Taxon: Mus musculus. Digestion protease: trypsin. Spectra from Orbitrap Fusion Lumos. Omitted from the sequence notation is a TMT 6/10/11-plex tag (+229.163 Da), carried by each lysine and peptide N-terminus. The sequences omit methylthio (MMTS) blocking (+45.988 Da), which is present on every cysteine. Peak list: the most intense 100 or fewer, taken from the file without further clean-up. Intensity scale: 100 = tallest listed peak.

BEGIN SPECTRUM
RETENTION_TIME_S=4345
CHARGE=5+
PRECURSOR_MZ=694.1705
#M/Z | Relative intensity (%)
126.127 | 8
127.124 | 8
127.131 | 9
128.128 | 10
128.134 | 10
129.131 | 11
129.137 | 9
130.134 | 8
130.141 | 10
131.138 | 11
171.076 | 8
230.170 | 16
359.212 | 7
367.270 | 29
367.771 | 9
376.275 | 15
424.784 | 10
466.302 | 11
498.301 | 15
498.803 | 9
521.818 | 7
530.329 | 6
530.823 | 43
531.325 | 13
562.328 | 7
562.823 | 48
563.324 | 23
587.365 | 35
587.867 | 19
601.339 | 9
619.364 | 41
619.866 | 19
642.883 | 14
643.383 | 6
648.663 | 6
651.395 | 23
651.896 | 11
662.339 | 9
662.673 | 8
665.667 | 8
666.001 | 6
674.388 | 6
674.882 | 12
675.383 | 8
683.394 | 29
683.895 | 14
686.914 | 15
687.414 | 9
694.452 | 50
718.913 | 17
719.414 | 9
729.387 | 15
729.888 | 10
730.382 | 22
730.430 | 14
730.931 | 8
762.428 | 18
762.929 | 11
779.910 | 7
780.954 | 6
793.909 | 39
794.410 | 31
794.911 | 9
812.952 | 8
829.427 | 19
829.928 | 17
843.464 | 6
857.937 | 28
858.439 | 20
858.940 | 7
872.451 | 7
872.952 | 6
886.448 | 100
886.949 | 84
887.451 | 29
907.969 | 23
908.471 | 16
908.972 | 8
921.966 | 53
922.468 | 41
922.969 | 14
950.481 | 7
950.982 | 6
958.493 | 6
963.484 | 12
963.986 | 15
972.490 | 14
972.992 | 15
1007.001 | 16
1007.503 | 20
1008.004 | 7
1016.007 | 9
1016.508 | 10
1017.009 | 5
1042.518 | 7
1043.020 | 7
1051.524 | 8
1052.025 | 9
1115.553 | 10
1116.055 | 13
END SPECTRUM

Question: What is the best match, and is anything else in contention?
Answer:
#1 ELEEISERLEEAGGATSAQIEM[Oxidation]N[Deamidated]KK | confident

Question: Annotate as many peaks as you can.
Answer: 886.448 b14 2+, 886.949 b14 2+ 13C, 921.966 b15 2+, 562.823 y5 2+, 530.823 y5-CH4SO 2+, 922.468 b15 2+ 13C, 619.364 y6 2+, 793.909 b11 2+, 587.365 y6-CH4SO 2+, 794.410 b11 2+ 13C, 367.270 y2 2+, 683.394 y7 2+, 887.451 b14 2+ 13C2, 857.937 b13 2+, 651.395 y7-CH4SO 2+, 563.324 y5 2+ 13C, 730.382 b4, 858.439 b13 2+ 13C, 1007.503 b17-H2O 2+ 13C, 619.866 y6 2+ 13C, 587.867 y6-CH4SO 2+ 13C, 829.427 b12 2+, 762.428 y9 2+, 718.913 y8 2+, 829.928 b12 2+ 13C, 1007.001 b17-H2O 2+, 230.170 whole tag, 972.992 b16 2+ 13C, 729.387 b10 2+, 376.275 y1, 963.986 b16-H2O 2+ 13C, 686.914 y8-CH4SO 2+, 498.301 y4 2+, 683.895 y7 2+ 13C, 972.490 b16 2+, 730.430 y9-CH4SO 2+, 922.969 b15 2+ 13C2, 531.325 y5-CH4SO 2+ 13C, 1116.055 b19 2+ 13C, 674.882 y7-NH3 2+, 963.484 b16-H2O 2+, 466.302 y4-CH4SO 2+, 762.929 y9 2+ 13C, 651.896 y7-CH4SO 2+ 13C, 131.138 reporter, 129.131 reporter, 128.134 reporter, 729.888 b10 2+ 13C, 128.128 reporter, 424.784 y3 2+, 1016.508 b17 2+ 13C, 1115.553 b19 2+, 130.141 reporter, 601.339 b3, 367.771 y2 2+ 13C, 687.414 y8-CH4SO 2+ 13C, 1052.025 b18 2+ 13C, 129.137 reporter, 127.131 reporter, 1016.007 b17 2+, 794.911 b11 2+ 13C2, 719.414 y8 2+ 13C, 498.803 y4 2+ 13C, 730.931 y9-CH4SO 2+ 13C, 130.134 reporter, 1051.524 b18 2+, 127.124 reporter, 675.383 y7-NH3 2+ 13C, 126.127 reporter, 812.952 y10 2+, 858.940 b13 2+ 13C2, 1042.518 b18-H2O 2+, 1008.004 b17-H2O 2+ 13C2, 1043.020 b18-H2O 2+ 13C, 359.212 b1, 780.954 y10-CH4SO 2+, 843.464 b5, 674.388 y7-H2O 2+, 1017.009 b17 2+ 13C2

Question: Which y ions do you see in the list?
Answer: y1, y2, y3, y4, y5, y6, y7, y8, y9 and y10.